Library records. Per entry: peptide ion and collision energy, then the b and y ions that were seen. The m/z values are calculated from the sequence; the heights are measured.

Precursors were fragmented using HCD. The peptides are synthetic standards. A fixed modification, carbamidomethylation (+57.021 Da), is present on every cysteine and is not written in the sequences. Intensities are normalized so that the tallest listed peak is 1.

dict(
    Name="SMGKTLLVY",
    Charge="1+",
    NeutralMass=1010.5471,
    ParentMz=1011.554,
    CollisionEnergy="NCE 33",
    peakList=[(182.081, 0.02, "y1"), (219.080, 0.15, "b2"), (276.101, 0.07, "b3"), (281.150, 0.04, "y2"), (404.196, 0.44, "b4"), (505.244, 0.84, "b5"), (618.328, 1.00, "b6"), (731.412, 0.97, "b7"), (736.460, 0.03, "y6"), (793.482, 0.05, "y7"), (830.480, 0.67, "b8")]
)

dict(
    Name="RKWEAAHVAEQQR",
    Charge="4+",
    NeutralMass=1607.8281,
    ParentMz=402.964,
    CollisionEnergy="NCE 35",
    peakList=[(175.119, 0.32, "y1"), (236.145, 0.05, "b3^2+"), (285.203, 0.08, "b2"), (293.824, 0.11, "b7^3+"), (300.666, 0.02, "b4^2+"), (303.178, 0.15, "y2"), (336.185, 0.03, "b5^2+"), (350.526, 0.01, "b9^3+"), (365.696, 0.01, "y6^2+"), (371.703, 0.05, "b6^2+"), (393.540, 0.02, "b10^3+"), (431.236, 0.30, "y3"), (434.225, 0.09, "y7^2+"), (440.233, 1.00, "b7^2+"), (469.744, 0.02, "y8^2+"), (489.767, 0.07, "b8^2+"), (505.262, 0.04, "y9^2+"), (525.286, 0.02, "b9^2+"), (560.279, 0.41, "y4"), (569.784, 0.01, "y10^2+"), (589.807, 0.03, "b10^2+"), (600.325, 0.03, "b4"), (631.316, 0.57, "y5"), (671.362, 0.05, "b5"), (730.384, 0.12, "y6"), (742.399, 0.15, "b6"), (867.443, 0.02, "y7"), (879.458, 0.02, "b7")]
)

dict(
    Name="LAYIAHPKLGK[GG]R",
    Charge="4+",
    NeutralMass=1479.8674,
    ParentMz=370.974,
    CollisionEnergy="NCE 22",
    peakList=[(175.119, 0.01, "y1"), (185.128, 0.15, "b2"), (317.195, 0.02, "y7^3+"), (340.874, 0.04, "y8^3+"), (348.192, 0.04, "b3"), (378.568, 0.10, "y9^3+"), (406.759, 0.28, "y6^2+"), (432.923, 0.52, "y10^3+"), (456.602, 0.29, "y11^3+"), (474.278, 0.05, "y3"), (475.288, 0.15, "y7^2+"), (510.807, 0.81, "y8^2+"), (567.349, 1.00, "y9^2+"), (587.362, 0.05, "y4"), (648.880, 0.18, "y10^2+"), (715.457, 0.01, "y5"), (812.510, 0.22, "y6")]
)

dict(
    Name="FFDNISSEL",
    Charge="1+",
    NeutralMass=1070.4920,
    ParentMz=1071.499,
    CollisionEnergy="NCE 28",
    peakList=[(295.144, 0.32, "b2"), (348.177, 0.02, "y3"), (410.171, 0.30, "b3"), (435.209, 0.09, "y4"), (524.214, 1.00, "b4"), (548.293, 0.07, "y5"), (637.298, 0.98, "b5"), (724.330, 0.25, "b6"), (811.362, 0.08, "b7"), (940.405, 0.17, "b8")]
)

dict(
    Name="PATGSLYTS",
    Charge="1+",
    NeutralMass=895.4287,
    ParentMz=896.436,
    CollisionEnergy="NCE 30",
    peakList=[(169.097, 0.47, "b2"), (207.098, 0.08, "y2"), (270.145, 0.70, "b3"), (327.166, 0.51, "b4"), (370.161, 0.15, "y3"), (414.198, 1.00, "b5"), (527.282, 0.86, "b6"), (627.298, 0.14, "y6"), (690.346, 0.46, "b7"), (728.346, 0.12, "y7"), (791.393, 0.19, "b8"), (799.383, 0.04, "y8")]
)

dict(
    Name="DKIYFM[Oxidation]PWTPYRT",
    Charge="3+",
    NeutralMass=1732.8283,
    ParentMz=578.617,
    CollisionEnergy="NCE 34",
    peakList=[(120.066, 0.09, "y1"), (244.129, 0.17, "b2"), (268.645, 0.20, "y4^2+"), (276.167, 0.04, "y2"), (319.169, 0.03, "y5^2+"), (334.176, 0.01, "b5^2+"), (357.213, 0.14, "b3"), (407.694, 0.05, "b6^2+"), (439.230, 0.08, "y3"), (460.735, 0.08, "y7^2+"), (520.277, 0.12, "b4"), (534.253, 0.02, "y8^2+"), (536.283, 1.00, "y4"), (637.330, 0.60, "y5"), (667.345, 0.26, "b5"), (814.380, 0.08, "b6"), (823.410, 0.07, "y6"), (920.462, 0.21, "y7")]
)

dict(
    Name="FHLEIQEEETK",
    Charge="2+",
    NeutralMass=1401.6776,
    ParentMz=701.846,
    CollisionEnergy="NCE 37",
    peakList=[(147.113, 0.10, "y1"), (248.160, 0.20, "y2"), (285.135, 1.00, "b2"), (377.203, 0.06, "y3"), (398.219, 0.24, "b3"), (506.246, 0.10, "y4"), (527.261, 0.10, "b4"), (628.312, 0.07, "y10^2+"), (635.288, 0.09, "y5"), (640.345, 0.05, "b5"), (763.347, 0.05, "y6"), (768.404, 0.02, "b6"), (876.431, 0.08, "y7"), (897.446, 0.02, "b7"), (1005.474, 0.11, "y8"), (1026.489, 0.02, "b8"), (1118.558, 0.15, "y9")]
)